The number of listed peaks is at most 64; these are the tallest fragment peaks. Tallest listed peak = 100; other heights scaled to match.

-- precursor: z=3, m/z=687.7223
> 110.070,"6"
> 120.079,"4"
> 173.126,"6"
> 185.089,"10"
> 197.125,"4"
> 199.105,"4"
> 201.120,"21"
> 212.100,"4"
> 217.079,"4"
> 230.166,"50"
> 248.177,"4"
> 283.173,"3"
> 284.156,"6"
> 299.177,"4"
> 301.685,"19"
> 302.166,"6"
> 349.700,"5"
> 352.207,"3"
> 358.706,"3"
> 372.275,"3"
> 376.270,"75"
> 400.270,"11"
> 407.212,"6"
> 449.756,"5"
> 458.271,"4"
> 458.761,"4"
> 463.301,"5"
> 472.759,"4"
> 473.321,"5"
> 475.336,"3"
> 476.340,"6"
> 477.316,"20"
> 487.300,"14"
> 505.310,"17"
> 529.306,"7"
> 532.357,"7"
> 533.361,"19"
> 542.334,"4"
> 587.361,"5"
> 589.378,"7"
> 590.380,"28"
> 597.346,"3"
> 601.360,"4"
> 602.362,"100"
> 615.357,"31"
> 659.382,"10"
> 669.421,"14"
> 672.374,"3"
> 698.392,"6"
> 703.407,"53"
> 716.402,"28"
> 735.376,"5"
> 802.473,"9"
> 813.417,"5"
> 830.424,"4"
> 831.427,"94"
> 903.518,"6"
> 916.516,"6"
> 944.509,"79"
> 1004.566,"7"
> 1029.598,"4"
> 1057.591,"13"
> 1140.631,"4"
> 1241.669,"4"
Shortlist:
  [TMT6plex]-GISQTN[Deamidated]LITTVTPEK[TMT6plex] (99%)
Modified residues: a TMT 6/10/11-plex tag on the N-terminus, deamidation on N6 and a TMT 6/10/11-plex tag on K15 | Share of listed intensity explained: 76% | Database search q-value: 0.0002 | Neutral mass: 2060.145 Da
Fragment ions: y3 = 602.362; b6 = 831.427; b7 = 944.509; y1 = 376.270; y4 = 703.407; whole tag = 230.166; b4 = 615.357; b5 = 716.402; internal-IS = 201.120; y3++ = 301.685; y2 = 505.310; b3 = 487.300; b8 = 1057.591; b2 = 400.270; y5 = 802.473; y7 = 1004.566; internal-TTV = 302.166; a7 = 916.516; y6 = 903.518; internal-IS-CO = 173.126; b5-H2O = 698.392; internal-TTV-H2O = 284.156; a4 = 587.361; b6-H2O = 813.417; b10-H2O = 1241.669; internal-TP = 199.105; b9-H2O = 1140.631; a8 = 1029.598; internal-TN[Deamidated] = 217.079; y4++ = 352.207; b4-H2O = 597.346; a2 = 372.275

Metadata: Sample origin: Mus musculus. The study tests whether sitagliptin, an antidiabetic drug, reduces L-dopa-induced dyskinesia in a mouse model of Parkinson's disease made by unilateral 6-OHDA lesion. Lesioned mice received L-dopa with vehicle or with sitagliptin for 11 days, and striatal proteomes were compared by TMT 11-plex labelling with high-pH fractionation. The proteins were cleaved with trypsin. How were the spectra acquired? On Orbitrap Exploris 240, using HCD.